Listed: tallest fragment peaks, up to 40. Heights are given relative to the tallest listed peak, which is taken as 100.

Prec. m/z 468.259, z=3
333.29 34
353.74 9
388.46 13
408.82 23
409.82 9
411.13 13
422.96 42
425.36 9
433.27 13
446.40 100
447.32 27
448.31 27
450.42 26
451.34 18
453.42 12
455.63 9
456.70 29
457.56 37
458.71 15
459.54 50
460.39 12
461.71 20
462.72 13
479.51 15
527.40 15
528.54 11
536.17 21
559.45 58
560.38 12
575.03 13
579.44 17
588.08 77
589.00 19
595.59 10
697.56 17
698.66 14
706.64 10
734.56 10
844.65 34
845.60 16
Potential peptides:
  DLKPENFLLADK | 99%
Share of listed intensity explained: 52%
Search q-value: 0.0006
Precursor neutral mass: 1401.755 Da
Labelled peaks:
y3+: 333.29
y6++: 353.74
y7++: 411.13
b7++: 422.96
y4+: 446.40
y4+ M+1: 447.32
b8++: 479.51
b9++: 536.17
y5+: 559.45
y5+ M+1: 560.38
y10++: 588.08
b6+: 697.56
y6+: 706.64
b7+: 844.65
b7+ M+1: 845.60

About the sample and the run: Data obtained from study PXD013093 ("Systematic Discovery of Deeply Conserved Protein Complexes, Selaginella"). The sample originates from Selaginella moellendorffii. Recorded for this sample: run type: fraction series; material: green tissue; extract: native protein extract, size exclusion chromatography; fraction: SEC fraction 04. Proteins were proteolysed with trypsin. Mass spectrometer: Orbitrap Fusion Lumos. Expect fragment mass errors of up to 0.5 m/z.